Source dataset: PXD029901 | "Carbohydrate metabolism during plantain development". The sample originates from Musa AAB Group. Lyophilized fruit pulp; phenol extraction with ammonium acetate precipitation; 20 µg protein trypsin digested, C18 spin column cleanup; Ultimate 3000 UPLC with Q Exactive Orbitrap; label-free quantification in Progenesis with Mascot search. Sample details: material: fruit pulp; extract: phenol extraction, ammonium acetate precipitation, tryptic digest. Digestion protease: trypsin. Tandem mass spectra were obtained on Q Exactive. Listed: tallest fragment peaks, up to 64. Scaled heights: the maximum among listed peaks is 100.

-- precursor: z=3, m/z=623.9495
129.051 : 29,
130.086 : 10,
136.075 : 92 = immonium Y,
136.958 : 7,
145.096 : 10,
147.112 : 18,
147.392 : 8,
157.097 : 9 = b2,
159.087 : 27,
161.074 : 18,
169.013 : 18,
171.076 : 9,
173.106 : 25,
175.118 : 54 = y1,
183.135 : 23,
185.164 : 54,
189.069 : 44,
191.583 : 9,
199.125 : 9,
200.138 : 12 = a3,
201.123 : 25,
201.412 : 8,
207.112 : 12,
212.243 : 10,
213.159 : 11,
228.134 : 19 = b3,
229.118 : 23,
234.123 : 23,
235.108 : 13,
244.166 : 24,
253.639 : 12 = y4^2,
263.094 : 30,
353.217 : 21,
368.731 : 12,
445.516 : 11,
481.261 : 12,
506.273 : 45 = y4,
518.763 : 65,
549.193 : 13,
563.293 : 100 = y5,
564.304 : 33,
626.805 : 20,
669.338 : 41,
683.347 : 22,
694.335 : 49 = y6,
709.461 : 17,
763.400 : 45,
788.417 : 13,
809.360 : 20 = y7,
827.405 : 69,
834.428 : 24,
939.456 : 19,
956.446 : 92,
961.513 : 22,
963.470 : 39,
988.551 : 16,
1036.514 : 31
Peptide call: VGAWGGNGGSAFDMGPAYR (prob. 90%)
Molecular formula: C82H116N24O25S; Calculated monoisotopic mass: 1868.8264 Da; Precursor mass error: +0.1 ppm; Intensity explained: 27%; Cleavages seen: 7 of 18; Stretches of unproven order: V1-G2, W4-F12, P16-Y18